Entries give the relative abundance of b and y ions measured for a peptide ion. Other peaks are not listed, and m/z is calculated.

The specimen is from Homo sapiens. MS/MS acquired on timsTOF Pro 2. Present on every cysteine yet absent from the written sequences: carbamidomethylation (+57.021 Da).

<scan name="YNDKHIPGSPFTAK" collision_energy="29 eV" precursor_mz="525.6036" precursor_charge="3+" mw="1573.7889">
<mz_array>386.1928 402.7162 434.7192 463.2299 466.2660 506.7460 521.2354 563.3188 628.8066 649.3486 650.3508 658.2944 706.3701 707.3723 771.3784 804.4250 917.5091 1054.5680</mz_array>
<intensity_array>32 43 34 38 25 4 17 30 51 30 27 31 37 64 51 100 31 15</intensity_array>
<ann>"b6^2+" "y8^2+" "b7^2+" "b8^2+" "y4" "b9^2+" "b4" "y5" "b11^2+" "y12^2+" "y6" "b5" "y13^2+" "y7" "b6" "y8" "y9" "y10"</ann>
</scan>

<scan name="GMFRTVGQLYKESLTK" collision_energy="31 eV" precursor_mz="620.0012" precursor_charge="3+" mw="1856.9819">
<mz_array>353.2107 434.7424 577.3192 583.8244 692.3549 705.4141 705.8635 749.3763 749.3796 835.4672 856.4454 868.4775 877.4349 981.5615 990.5189</mz_array>
<intensity_array>100 74 26 47 49 55 46 35 24 54 66 46 55 34 11</intensity_array>
<ann>"y6^2+" "y7^2+" "y5" "y10^2+" "b6" "y6" "b12^2+" "b7" "b13^2+" "y14^2+" "b15^2+" "y7" "b8" "y8" "b9"</ann>
</scan>

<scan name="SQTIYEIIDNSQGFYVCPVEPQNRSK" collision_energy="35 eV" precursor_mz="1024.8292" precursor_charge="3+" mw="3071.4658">
<mz_array>317.1456 430.2296 504.2889 527.7856 593.2930 607.8010 657.3351 722.3356 738.8668 835.4196 840.9117 858.4428 948.4571 948.5037 1054.5640 1063.5306 1119.5341 1177.5735 1240.5974 1322.1290 1378.6710 1420.1714 1429.1949 1449.6857</mz_array>
<intensity_array>38 58 43 79 5 100 44 33 48 28 11 11 50 35 41 31 52 11 39 54 37 65 29 31</intensity_array>
<ann>"b3" "b4" "y4" "y9^2+" "b5" "y10^2+" "y11^2+" "b6" "y12^2+" "b7" "y14^2+" "y7" "y16^2+" "b8" "y9" "b9" "y19^2+" "b10" "y21^2+" "y22^2+" "y23^2+" "b24^2+" "y24^2+" "b13"</ann>
</scan>

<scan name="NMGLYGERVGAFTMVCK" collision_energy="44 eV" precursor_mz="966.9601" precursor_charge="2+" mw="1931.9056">
<mz_array>307.1435 406.2119 537.2524 638.3000 765.3236 913.4270 1148.5518 1396.6678 1517.7239</mz_array>
<intensity_array>100 97 95 49 80 63 81 42 8</intensity_array>
<ann>"y2" "y3" "y4" "y5" "b7" "y8" "b11" "b13" "y13"</ann>
</scan>

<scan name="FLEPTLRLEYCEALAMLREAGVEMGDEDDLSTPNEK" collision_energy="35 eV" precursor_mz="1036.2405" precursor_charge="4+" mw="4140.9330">
<mz_array>487.2511 487.2551 550.3110 588.2988 588.3028 675.3308 725.8038 1018.4688 1147.5114 1204.1111 1282.1560 1319.5597</mz_array>
<intensity_array>66 44 47 61 64 17 74 52 100 54 48 45</intensity_array>
<ann>"y4" "b4" "b9^2+" "y5" "b5" "y6" "y13^2+" "y9" "y10" "b20^2+" "b22^2+" "y12"</ann>
</scan>

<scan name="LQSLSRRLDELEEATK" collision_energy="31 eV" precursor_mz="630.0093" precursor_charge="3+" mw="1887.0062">
<mz_array>319.1976 329.1819 448.2402 535.3093 577.2828 599.8306 656.3726 690.3668 720.8939 785.4152 819.4094 820.9338 871.4576 934.4364 1047.5205</mz_array>
<intensity_array>62 45 53 64 45 84 76 49 98 50 100 78 42 22 20</intensity_array>
<ann>"y3" "b3" "y4" "b9^2+" "y5" "b10^2+" "b11^2+" "y6" "b12^2+" "b13^2+" "y7" "b14^2+" "b15^2+" "y8" "y9"</ann>
</scan>

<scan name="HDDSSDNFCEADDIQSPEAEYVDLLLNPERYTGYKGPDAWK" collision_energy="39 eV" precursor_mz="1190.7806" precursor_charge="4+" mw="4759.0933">
<mz_array>404.2292 657.2111 754.7469 875.3183 891.4339 918.3224 1168.1077 1462.7269 1506.2429 1570.2722 1570.7649</mz_array>
<intensity_array>45 63 100 78 87 35 77 48 63 54 57</intensity_array>
<ann>"y3" "b6" "b13^2+" "b15^2+" "y15^2+" "b8" "y20^2+" "y25^2+" "y26^2+" "y27^2+" "y13"</ann>
</scan>

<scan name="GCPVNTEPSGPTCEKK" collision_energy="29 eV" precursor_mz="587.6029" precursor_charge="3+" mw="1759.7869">
<mz_array>275.2078 315.1122 410.2051 414.1806 453.7211 502.2475 528.2235 566.7688 617.2926 629.2712 674.3141 723.8483 758.3138 762.3815 772.3747 819.4029 906.4349 942.3986 1003.4877 1132.5303 1233.5780 1347.6208</mz_array>
<intensity_array>14 12 36 12 25 25 32 26 33 20 30 26 24 20 100 23 45 25 19 13 14 20</intensity_array>
<ann>"y2" "b3" "y7^2+" "b4" "y8^2+" "y9^2+" "b5" "y10^2+" "y11^2+" "b6" "y12^2+" "y13^2+" "b7" "y6" "y14^2+" "y7" "y8" "b9" "y9" "y10" "y11" "y12"</ann>
</scan>

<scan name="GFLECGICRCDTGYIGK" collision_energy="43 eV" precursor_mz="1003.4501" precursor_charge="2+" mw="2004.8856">
<mz_array>480.2816 537.3031 638.3508 753.3777 1368.5493 1399.6456</mz_array>
<intensity_array>98 46 83 77 54 100</intensity_array>
<ann>"y4" "y5" "y6" "y7" "b11" "y12"</ann>
</scan>

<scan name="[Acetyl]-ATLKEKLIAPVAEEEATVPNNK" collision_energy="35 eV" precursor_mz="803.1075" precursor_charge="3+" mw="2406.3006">
<mz_array>261.1557 328.1867 375.1987 456.2816 472.2514 505.8159 554.3422 565.7698 571.3198 585.3243 603.8765 639.3950 672.3675 699.3490 703.9163 713.4192 734.8676 743.4046 768.4376 791.4096 826.5033 832.9589 868.4775 872.4472 911.9991 919.0013 939.5873 968.5355 976.5204 1001.4898 1010.6245 1017.0619 1040.5679 1097.1099 1107.6772 1130.5323 1201.5696 1206.7456 1277.7827 1300.6379 1397.6907 1406.8253 1468.7278</mz_array>
<intensity_array>20 9 12 13 100 13 19 18 23 15 32 31 37 60 39 13 17 21 29 12 1 40 13 27 13 7 20 28 10 19 40 13 15 13 8 14 21 8 8 2 9 14 10</intensity_array>
<ann>"y2" "b3" "y3" "b4" "y4" "b9^2+" "b10^2+" "y10^2+" "y5" "b5" "b11^2+" "b12^2+" "y6" "y13^2+" "b13^2+" "b6" "y14^2+" "y7" "b14^2+" "y15^2+" "b7" "b15^2+" "b16^2+" "y8" "y17^2+" "b17^2+" "b8" "b18^2+" "y18^2+" "y9" "b9" "b19^2+" "y19^2+" "y20^2+" "b10" "y10" "y11" "b11" "b12" "y12" "y13" "b13" "y14"</ann>
</scan>

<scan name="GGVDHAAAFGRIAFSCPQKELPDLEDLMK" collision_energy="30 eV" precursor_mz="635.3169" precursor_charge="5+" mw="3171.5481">
<mz_array>374.6991 391.2374 466.2045 480.7390 506.2643 537.2416 601.8023 608.2787 612.3176 635.3069 665.8498 679.3158 685.8518 729.3679 729.8791 748.3909 778.4055 809.3832 863.4179 921.9388 960.4706 1073.5547 1223.6279</mz_array>
<intensity_array>44 17 29 52 100 30 30 23 32 48 37 20 36 46 28 41 25 68 36 47 27 13 3</intensity_array>
<ann>"y6^2+" "y3" "b5" "y8^2+" "y4" "b6" "y10^2+" "b7" "b13^2+" "y5" "y11^2+" "b8" "b14^2+" "b15^2+" "y12^2+" "y6" "y13^2+" "b16^2+" "y7" "b18^2+" "y8" "y9" "b13"</ann>
</scan>